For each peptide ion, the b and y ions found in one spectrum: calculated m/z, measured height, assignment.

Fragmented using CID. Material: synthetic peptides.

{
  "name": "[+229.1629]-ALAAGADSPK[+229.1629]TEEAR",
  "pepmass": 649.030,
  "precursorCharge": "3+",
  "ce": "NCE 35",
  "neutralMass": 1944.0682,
  "peaks": [[246.156,9.0,"y2"],[301.207,4.0,"b1"],[375.199,3.0,"y3"],[414.291,5.0,"b2"],[481.777,2.0,"y6^2"],[485.328,7.0,"b3"],[530.303,6.0,"y7^2"],[556.366,6.0,"b4"],[573.819,100.0,"y8^2"],[605.289,1.0,"y5"],[613.387,4.0,"b5"],[631.333,2.0,"y9^2"],[670.901,3.0,"b10^2"],[684.424,2.0,"b6"],[695.362,3.0,"y11^2"],[721.424,2.0,"b11^2"],[730.881,5.0,"y12^2"],[766.399,6.0,"y13^2"],[785.946,11.0,"b12^2"],[799.451,45.0,"b7"],[822.941,8.0,"y14^2"],[850.467,37.0,"b13^2"],[885.986,7.0,"b14^2"],[886.483,9.0,"b8"],[1146.632,1.0,"y8"]]
}

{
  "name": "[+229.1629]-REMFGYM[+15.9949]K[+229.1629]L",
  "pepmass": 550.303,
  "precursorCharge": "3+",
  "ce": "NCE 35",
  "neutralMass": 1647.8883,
  "peaks": [[193.639,5.6,"b1^2"],[258.161,27.8,"b2^2"],[318.701,5.6,"y3^2"],[323.681,11.1,"b3^2"],[386.271,11.1,"b1"],[397.215,33.3,"b4^2"],[400.233,11.1,"y4^2"],[425.726,38.9,"b5^2"],[489.360,72.2,"y2"],[502.278,11.1,"y6^2"],[507.257,100.0,"b6^2"],[515.314,16.7,"b2"],[580.775,33.3,"b7^2"],[636.395,50.0,"y3"],[646.354,5.6,"b3"],[793.423,11.1,"b4"],[799.459,22.2,"y4"],[850.444,11.1,"b5"],[856.480,16.7,"y5"],[1013.508,11.1,"b6"],[1134.589,11.1,"y7"]]
}

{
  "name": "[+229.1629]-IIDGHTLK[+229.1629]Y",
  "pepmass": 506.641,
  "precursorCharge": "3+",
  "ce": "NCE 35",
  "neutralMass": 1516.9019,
  "peaks": [[343.254,2.5,"b1"],[377.239,1.2,"y4^2"],[383.226,27.2,"b5^2"],[433.750,54.3,"b6^2"],[445.768,6.2,"y5^2"],[456.338,6.2,"b2"],[474.279,79.0,"y6^2"],[490.292,7.4,"b7^2"],[539.339,38.3,"y2"],[571.365,100.0,"b3"],[628.387,19.8,"b4"],[652.423,35.8,"y3"],[753.471,29.6,"y4"],[765.446,4.9,"b5"]]
}

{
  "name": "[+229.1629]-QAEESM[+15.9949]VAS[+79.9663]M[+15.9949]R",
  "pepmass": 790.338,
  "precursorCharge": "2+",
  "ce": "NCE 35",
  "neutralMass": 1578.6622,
  "peaks": [[322.154,52.0,"y2"],[330.133,7.0,"y5^2"],[358.229,26.0,"b1"],[403.650,2.0,"y6^2"],[429.266,19.0,"b2"],[447.166,4.0,"y7^2"],[489.153,22.0,"y3"],[511.688,2.0,"y8^2"],[558.308,59.0,"b3"],[560.190,9.0,"y4"],[576.209,4.0,"y9^2"],[611.728,1.0,"y10^2"],[659.258,16.0,"y5"],[687.351,100.0,"b4"],[774.383,11.0,"b5"],[806.294,6.0,"y6"],[893.326,31.0,"y7"],[921.419,30.0,"b6"],[1020.487,53.0,"b7"],[1022.368,14.0,"y8"],[1091.524,51.0,"b8"],[1151.411,5.0,"y9"],[1222.448,12.0,"y10"],[1405.558,4.0,"b10"]]
}

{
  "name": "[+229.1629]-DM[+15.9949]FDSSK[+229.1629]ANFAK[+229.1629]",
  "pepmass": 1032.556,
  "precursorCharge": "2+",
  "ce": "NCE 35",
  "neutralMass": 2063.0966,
  "peaks": [[345.197,11.1,"b1"],[376.276,27.3,"y1"],[447.313,9.1,"y2"],[492.233,2.0,"b2"],[568.863,2.0,"y6^2"],[594.381,12.1,"y3"],[612.379,4.0,"y7^2"],[639.301,3.0,"b3"],[643.329,2.0,"b7^2"],[655.895,65.7,"y8^2"],[678.847,2.0,"b8^2"],[708.424,14.1,"y4"],[713.409,8.1,"y9^2"],[735.869,2.0,"b9^2"],[754.328,62.6,"b4"],[779.461,17.2,"y5"],[786.943,6.1,"y10^2"],[809.403,3.0,"b10^2"],[841.360,2.0,"b5"],[844.921,15.1,"b11^2"],[860.461,80.8,"y11^2"],[928.392,2.0,"b6"],[1136.719,7.1,"y6"],[1223.751,6.1,"y7"],[1285.650,3.0,"b7"],[1310.783,100.0,"y8"],[1356.687,7.1,"b8"],[1425.810,6.1,"y9"],[1470.730,5.1,"b9"],[1572.879,4.0,"y10"],[1617.798,4.0,"b10"],[1688.835,12.1,"b11"],[1719.914,6.1,"y11"]]
}

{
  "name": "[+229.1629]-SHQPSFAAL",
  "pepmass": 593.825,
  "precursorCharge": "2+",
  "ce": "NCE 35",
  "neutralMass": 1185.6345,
  "peaks": [[340.190,1.0,"b4^2"],[383.706,7.0,"b5^2"],[435.727,1.0,"y8^2"],[454.261,7.0,"b2"],[457.240,16.0,"b6^2"],[492.759,100.0,"b7^2"],[528.277,61.0,"b8^2"],[582.320,25.0,"b3"],[605.329,9.0,"y6"],[733.388,2.0,"y7"],[766.405,3.0,"b5"],[913.473,2.0,"b6"],[984.510,1.0,"b7"]]
}

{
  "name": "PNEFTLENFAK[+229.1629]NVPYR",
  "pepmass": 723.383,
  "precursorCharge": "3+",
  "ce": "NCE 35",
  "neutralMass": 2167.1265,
  "peaks": [[212.103,3.4,"b2"],[338.182,1.1,"y2"],[341.146,10.3,"b3"],[435.235,29.9,"y3"],[488.214,10.3,"b4"],[503.306,10.3,"y6^2"],[534.303,14.9,"y4"],[538.824,18.4,"y7^2"],[589.262,5.7,"b5"],[612.359,33.3,"y8^2"],[648.346,12.6,"y5"],[669.380,37.9,"y9^2"],[702.346,67.8,"b6"],[733.901,28.7,"y10^2"],[760.901,5.7,"b11^2"],[790.443,56.3,"y11^2"],[817.922,5.7,"b12^2"],[831.388,4.6,"b7"],[840.967,100.0,"y12^2"],[867.457,32.2,"b13^2"],[914.501,98.8,"y13^2"],[915.983,17.2,"b14^2"],[945.431,3.4,"b8"],[979.023,73.6,"y14^2"],[997.515,11.5,"b15^2"],[1005.604,28.7,"y6"],[1036.044,35.6,"y15^2"],[1092.500,1.1,"b9"],[1163.537,1.1,"b10"]]
}

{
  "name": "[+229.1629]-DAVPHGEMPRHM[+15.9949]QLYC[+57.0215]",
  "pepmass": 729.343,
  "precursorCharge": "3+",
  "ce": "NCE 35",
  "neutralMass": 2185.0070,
  "peaks": [[342.112,14.6,"y2"],[345.197,14.6,"b1"],[375.211,8.3,"b5^2"],[403.722,6.2,"b6^2"],[416.234,8.3,"b2"],[455.196,4.2,"y3"],[468.243,29.2,"b7^2"],[515.303,29.2,"b3"],[533.763,22.9,"b8^2"],[560.755,10.4,"y8^2"],[582.289,4.2,"b9^2"],[612.355,6.2,"b4"],[626.275,48.0,"y9^2"],[660.340,100.0,"b10^2"],[690.797,10.4,"y10^2"],[719.307,14.6,"y11^2"],[749.414,12.5,"b5"],[802.387,18.8,"b12^2"],[806.436,6.2,"b6"],[836.363,10.4,"y13^2"],[866.416,14.6,"b13^2"],[867.349,18.8,"y6"],[921.416,12.5,"y15^2"],[922.958,79.2,"b14^2"],[935.478,12.5,"b7"],[1004.490,37.5,"b15^2"],[1066.519,4.2,"b8"],[1120.503,12.5,"y8"],[1437.607,2.1,"y11"]]
}

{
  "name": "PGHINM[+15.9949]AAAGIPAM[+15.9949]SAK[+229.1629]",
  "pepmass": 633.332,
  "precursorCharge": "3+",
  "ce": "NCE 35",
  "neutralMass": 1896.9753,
  "peaks": [[341.194,3.0,"y4^2"],[376.276,9.0,"y1"],[404.692,1.0,"b8^2"],[425.239,100.0,"y6^2"],[440.211,2.0,"b9^2"],[447.313,7.0,"y2"],[468.721,24.0,"b10^2"],[481.781,3.0,"y7^2"],[510.291,1.0,"y8^2"],[525.263,12.0,"b11^2"],[534.345,15.0,"y3"],[545.810,3.0,"y9^2"],[573.790,1.0,"b12^2"],[609.308,2.0,"b13^2"],[616.847,2.0,"y11^2"],[666.303,2.0,"b6"],[681.380,8.0,"y4"],[682.826,5.0,"b14^2"],[726.342,4.0,"b15^2"],[752.417,5.0,"y5"],[761.861,4.0,"b16^2"],[808.377,3.0,"b8"],[849.470,38.0,"y6"],[879.414,3.0,"b9"],[936.436,12.0,"b10"],[1049.520,45.0,"b11"]]
}

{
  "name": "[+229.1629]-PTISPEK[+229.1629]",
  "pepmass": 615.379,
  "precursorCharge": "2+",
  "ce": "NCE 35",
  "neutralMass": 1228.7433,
  "peaks": [[327.223,2.0,"b1"],[345.205,2.0,"y4^2"],[376.276,50.0,"y1"],[428.271,34.0,"b2"],[452.271,5.0,"y6^2"],[505.318,10.0,"y2"],[541.355,51.0,"b3"],[602.371,72.0,"y3"],[628.387,42.0,"b4"],[689.403,100.0,"y4"],[725.440,3.0,"b5"],[802.487,21.0,"y5"],[854.482,31.0,"b6"],[903.535,12.0,"y6"]]
}

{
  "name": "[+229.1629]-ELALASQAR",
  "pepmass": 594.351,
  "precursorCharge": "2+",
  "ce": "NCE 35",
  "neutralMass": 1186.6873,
  "peaks": [[175.119,13.0,"y1"],[231.127,2.0,"y4^2"],[246.156,3.0,"y2"],[359.213,71.0,"b1"],[374.215,5.0,"y3"],[461.247,16.0,"y4"],[472.297,59.0,"b2"],[532.284,43.0,"y5"],[543.334,82.0,"b3"],[645.368,46.0,"y6"],[656.418,100.0,"b4"],[716.405,68.0,"y7"],[727.455,74.0,"b5"],[814.487,36.0,"b6"],[829.489,97.0,"y8"],[942.546,23.0,"b7"],[1013.583,37.0,"b8"]]
}

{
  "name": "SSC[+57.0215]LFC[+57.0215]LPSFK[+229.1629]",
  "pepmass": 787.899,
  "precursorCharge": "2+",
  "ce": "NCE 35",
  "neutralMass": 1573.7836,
  "peaks": [[376.276,7.0,"y1"],[448.186,2.0,"b4"],[490.775,1.0,"y6^2"],[523.344,3.0,"y2"],[595.254,5.0,"b5"],[610.376,2.0,"y3"],[700.867,3.0,"y9^2"],[707.429,100.0,"y4"],[744.383,1.0,"y10^2"],[755.285,15.0,"b6"],[820.513,18.0,"y5"],[868.369,23.0,"b7"],[965.422,1.0,"b8"],[980.544,22.0,"y6"],[1127.612,10.0,"y7"],[1199.522,4.0,"b10"],[1240.696,2.0,"y8"]]
}

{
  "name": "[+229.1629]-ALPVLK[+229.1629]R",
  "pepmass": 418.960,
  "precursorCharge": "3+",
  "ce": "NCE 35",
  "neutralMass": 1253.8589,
  "peaks": [[175.119,21.0,"y1"],[266.692,2.0,"y2^2"],[301.207,28.0,"b1"],[323.234,2.0,"y3^2"],[414.291,8.0,"b2"],[421.295,3.0,"y5^2"],[477.837,12.0,"y6^2"],[511.344,7.0,"b3"],[532.377,1.0,"y2"],[540.881,100.0,"b6^2"],[610.413,18.0,"b4"],[723.497,3.0,"b5"],[841.582,3.0,"y5"]]
}